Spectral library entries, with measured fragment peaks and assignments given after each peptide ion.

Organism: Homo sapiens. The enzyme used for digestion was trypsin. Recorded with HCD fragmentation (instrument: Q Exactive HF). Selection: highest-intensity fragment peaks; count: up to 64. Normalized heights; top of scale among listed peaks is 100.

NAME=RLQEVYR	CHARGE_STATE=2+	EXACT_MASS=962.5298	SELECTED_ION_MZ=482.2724
      m/z abundance       Ion
   70.066        30
   72.082         3    imm. V
   84.045         8 imm. E-H2O
   84.082        34
   86.097         9  imm. L/I
  101.071         5    imm. Q
  102.056         6    imm. E
  110.072        12
  112.088        15 imm. R-NH3
  113.072         6
  115.087         9
  116.071         6
  120.564         5
  129.103        11
  136.076        11    imm. Y
  140.108        31
  157.134         4
  158.093        16    y1-NH3
  167.082        10
  175.120       100        y1
  187.145         6
  217.738         5
  251.115         4
  269.122         4
  287.178        10
  295.152         6
  299.688         4
  301.188         6
  303.240        10
  304.164         5
  307.177         4
  321.156         7    y2-NH3
  338.179         6        y2
  381.222         6    b3-NH3
  398.728         5
  417.247         6
  437.255         5        y3
  442.724         5
  443.220         4
  452.254         4
  459.271         3
  461.264         5
  463.731        18
  465.259         4
  472.243        29
  472.740        54
  473.760        54 parent-NH3++
  527.295         7        b4
  528.225         6
  556.323         6
  566.298         6        y4
  598.367         5        a5
  626.361        14        b5
  685.365         9
  719.379         4
  759.392         3
  761.431        10        a6
  762.401        12
  787.379         8
  788.380         9
  789.427        15        b6
  805.393         3
  807.442         8        y6
  834.441         5
Est. probability: 95%

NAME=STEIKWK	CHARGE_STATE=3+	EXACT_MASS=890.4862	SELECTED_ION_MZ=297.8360
      m/z abundance       Ion
   70.030         4
   70.066         7
   72.082        21
   74.061        15      y1++
   84.045         6 imm. E-H2O
   84.082        23 imm. K-NH3
   86.097        25  imm. L/I
   98.061         4
  102.056         3    imm. E
  116.071        14
  120.081        80
  129.103        38    y1-H2O
  130.086         7    y1-NH3
  136.076         3
  140.071         4
  140.107         4
  143.082         8
  147.113         8        y1
  158.093         4
  159.092         4    imm. W
  161.092         7        a2
  168.066         4
  171.077         4    b2-H2O
  175.119        22
  185.092         7
  191.118        72
  197.129         3
  203.103        24
  213.087         6
  215.140         3
  216.122         3
  216.755         3
  219.113        12
  219.150         4
  220.154         6
  222.635         3  y3-NH3++
  231.098        17
  233.165         5
  242.186         5
  245.125         6
  261.655         5
  262.151        24
  280.174         3
  287.690         4      y4++
  303.233         5
  315.181         4    y2-H2O
  333.192        25        y2
  343.207        22  y5-H2O++
  345.225         7
  346.226         9
  357.225         6
  358.212         4
  375.235       100
  393.731         3  y6-H2O++
  402.735        13      y6++
  407.727         4
  428.268         3  int. IKW
  461.288        12        y3
  493.294         6
  494.298        13
  522.304        21
  539.299         3
  574.372        18        y4
  703.412         4        y5
Est. probability: 99%

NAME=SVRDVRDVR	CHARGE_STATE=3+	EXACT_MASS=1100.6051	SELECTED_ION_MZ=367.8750
      m/z abundance       Ion
   84.082         7
   86.097        12
  101.060         3
  112.087         7 imm. R-NH3
  113.072         5
  114.093         6
  114.103         7
  115.087         8
  116.071         2
  129.103         3
  140.082         4
  140.107         8
  158.093         8    y1-NH3
  159.113        13        a2
  175.119        14        y1
  183.150         5
  185.165        22
  187.109         4        b2
  187.145         4
  199.181         8
  208.145         8
  211.145         8
  212.140        13
  213.124         3
  216.689         3
  225.171         2
  227.177         3
  228.172         5
  237.160        27
  239.150         2
  255.146        94
  256.178         3    y2-H2O
  264.209         4
  271.177        17
  272.172        16
  274.188        52        y2
  299.221         4
  303.230         3
  306.229         2
  314.183         3  y5-NH3++
  322.696       100      y5++
  323.256        11
  325.226         5
  332.210         6
  343.209         7        b3
  349.235        33
  350.232         9
  351.203        16
  354.180         3
  359.705         4
  371.204        28    y3-H2O
  378.730         3
  386.252        19
  389.216         6        y3
  414.721        12      b7++
  429.734         3
  449.748         5  y7-NH3++
  458.237        61        b4
  473.261         3
  488.288         2
  499.280         3  y8-NH3++
  519.280         3
  528.291         3    y4-NH3
  625.310         3
Est. probability: 99%